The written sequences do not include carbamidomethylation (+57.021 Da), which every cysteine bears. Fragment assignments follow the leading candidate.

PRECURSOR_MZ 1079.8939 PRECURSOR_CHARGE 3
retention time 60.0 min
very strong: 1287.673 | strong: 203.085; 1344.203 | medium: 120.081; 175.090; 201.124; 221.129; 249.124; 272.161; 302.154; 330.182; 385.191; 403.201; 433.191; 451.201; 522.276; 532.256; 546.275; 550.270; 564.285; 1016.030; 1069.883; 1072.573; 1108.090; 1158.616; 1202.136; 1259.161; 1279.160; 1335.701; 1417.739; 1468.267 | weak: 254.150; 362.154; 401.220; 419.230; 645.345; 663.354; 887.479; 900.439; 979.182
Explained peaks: y7 at 900.439, y14 2+ at 887.479, y16 2+ at 1016.030, y17 2+ at 1072.573, y18 2+ at 1108.090, y19 2+ at 1158.616, y20 2+ at 1202.136, y21 2+ at 1259.161, y22 2+ at 1287.673, y23 2+ at 1344.203, y24 2+ at 1417.739, y25 2+ at 1468.267, y25 3+ at 979.182, b2 at 203.085, b3 at 302.154, b4 at 403.201, b5 at 550.270, b6 at 663.354, y22-NH3 2+ at 1279.160, y23-NH3 2+ at 1335.701, b4-H2O at 385.191, b5-H2O at 532.256, b6-H2O at 645.345, a2 at 175.090, a5 at 522.276, VT internal at 201.124, TF-CO internal at 221.129, TF internal at 249.124, AVT-H2O internal at 254.150, AVT internal at 272.161, AVTF internal at 419.230, FTAM internal at 451.201, imm F at 120.081
Best candidate: MAVTFIGNSTAIQELFKRISEQFTAMFR via the M+1 peak
Estimated probability: 90%
Other contenders: none
Formula: C146H230N38O41S2
Share of listed intensity explained: 91%
Precursor neutral mass: 3236.660 Da (M+1 peak)
Order taken from the database: M1-A2, Q13-E14, L15-E21, Q22-R28

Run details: The sample originates from Homo sapiens. Proteins were subjected to digestion with trypsin. The experiment used HCD for fragmentation.